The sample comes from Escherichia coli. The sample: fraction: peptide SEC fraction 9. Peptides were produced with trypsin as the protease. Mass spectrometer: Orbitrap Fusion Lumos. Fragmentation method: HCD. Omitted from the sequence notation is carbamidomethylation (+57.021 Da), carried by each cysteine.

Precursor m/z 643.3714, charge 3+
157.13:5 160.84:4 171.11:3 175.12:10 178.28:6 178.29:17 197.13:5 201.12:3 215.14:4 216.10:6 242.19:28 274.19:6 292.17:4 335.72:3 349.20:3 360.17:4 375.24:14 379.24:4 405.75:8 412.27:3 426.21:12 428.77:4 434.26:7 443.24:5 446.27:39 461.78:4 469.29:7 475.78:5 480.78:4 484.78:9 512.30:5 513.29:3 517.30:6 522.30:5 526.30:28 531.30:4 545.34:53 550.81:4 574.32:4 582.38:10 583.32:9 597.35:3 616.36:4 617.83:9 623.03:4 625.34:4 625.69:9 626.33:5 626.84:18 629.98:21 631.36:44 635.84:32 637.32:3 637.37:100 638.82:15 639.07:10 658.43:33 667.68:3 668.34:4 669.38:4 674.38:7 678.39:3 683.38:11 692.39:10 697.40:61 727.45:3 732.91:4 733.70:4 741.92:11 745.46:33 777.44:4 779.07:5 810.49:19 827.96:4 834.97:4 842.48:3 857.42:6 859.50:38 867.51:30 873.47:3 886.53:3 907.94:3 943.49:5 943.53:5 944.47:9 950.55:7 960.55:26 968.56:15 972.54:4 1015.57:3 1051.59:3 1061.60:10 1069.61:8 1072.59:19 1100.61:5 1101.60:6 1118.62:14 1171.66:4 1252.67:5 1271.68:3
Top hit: RLAAGIDLGTTNSLVATVR
Confidence: 0.99
Alternatives: nothing close
Molecular formula: C82H146N26O27
Calculated mass: 1927.0851 Da
Share of listed intensity explained: 69%
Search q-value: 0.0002
From protein: Chaperone protein HscA (hscA, P0A6Z2)
Location: 19-37
Residues whose order the peaks leave open: R1-A4
Peak identities: 171.11 int(GI); 175.12 y1; 201.12 int(SL); 216.10 int(TN); 274.19 y2; 349.20 b7++; 375.24 y3; 405.75 b8++; 412.27 b4; 434.26 b9++; 446.27 y4; 469.29 b5; 475.78 b10-H2O++; 480.78 y9++; 484.78 b10++; 522.30 y10-H2O++; 526.30 b11-H2O++; 531.30 y10++; 545.34 y5; 550.81 y11-H2O++; 582.38 b6; 583.32 b12-H2O++; 616.36 y12++; 626.84 b13-H2O++; 635.84 b13++; 637.37 p-H2O+++; 658.43 y6; 683.38 b14-H2O++; 692.39 b14++; 697.40 b7; 727.45 y7-H2O; 732.91 b15-H2O++; 741.92 b15++; 745.46 y7; 777.44 b16++; 810.49 b8; 827.96 b17++; 842.48 y8-NH3; 859.50 y8; 867.51 b9; 943.53 y9-NH3; 950.55 b10-H2O; 960.55 y9; 968.56 b10; 1051.59 b11-H2O; 1061.60 y10; 1069.61 b11; 1100.61 y11-H2O; 1101.60 y11-NH3; 1118.62 y11; 1252.67 b13-H2O